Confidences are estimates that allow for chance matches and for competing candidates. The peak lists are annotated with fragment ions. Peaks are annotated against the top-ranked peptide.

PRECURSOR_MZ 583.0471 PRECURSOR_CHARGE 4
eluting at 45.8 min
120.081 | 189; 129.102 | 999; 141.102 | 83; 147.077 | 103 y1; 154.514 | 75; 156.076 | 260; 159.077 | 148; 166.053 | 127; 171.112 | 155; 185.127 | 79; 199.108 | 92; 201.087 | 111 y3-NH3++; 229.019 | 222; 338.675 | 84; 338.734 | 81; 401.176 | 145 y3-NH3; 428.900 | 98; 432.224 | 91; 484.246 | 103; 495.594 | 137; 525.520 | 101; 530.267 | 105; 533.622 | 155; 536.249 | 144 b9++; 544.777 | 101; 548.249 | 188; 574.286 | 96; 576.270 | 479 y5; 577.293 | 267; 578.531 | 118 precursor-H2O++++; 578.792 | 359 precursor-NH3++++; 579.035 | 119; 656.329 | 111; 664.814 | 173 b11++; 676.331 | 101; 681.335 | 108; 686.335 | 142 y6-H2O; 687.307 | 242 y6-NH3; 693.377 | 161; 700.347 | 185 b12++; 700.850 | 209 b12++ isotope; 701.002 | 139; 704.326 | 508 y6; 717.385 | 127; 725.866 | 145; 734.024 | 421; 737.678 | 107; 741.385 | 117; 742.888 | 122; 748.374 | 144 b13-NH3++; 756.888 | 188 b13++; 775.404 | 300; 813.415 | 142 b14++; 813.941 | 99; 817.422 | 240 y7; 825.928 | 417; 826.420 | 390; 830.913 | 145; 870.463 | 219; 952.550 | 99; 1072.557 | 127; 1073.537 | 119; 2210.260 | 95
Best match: KERQEAEEAKEALLQASRDQ
Match probability: 90%
Mods: none
Chemical formula: C95H161N31O37
Calculated mass: 2328.1670 Da
Error: -3.3 ppm
Explained intensity: 32%
Cleavages seen: 7 of 19
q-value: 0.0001
Protein match: Moesin (MSN, P26038)
Species: Homo sapiens

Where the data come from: The biological material was derived from Homo sapiens. The sample: material: frontal cortex; clinical group: Alzheimer's disease. Digestion of the proteins employed Lys-N. Run on Orbitrap Eclipse, fragmented with HCD.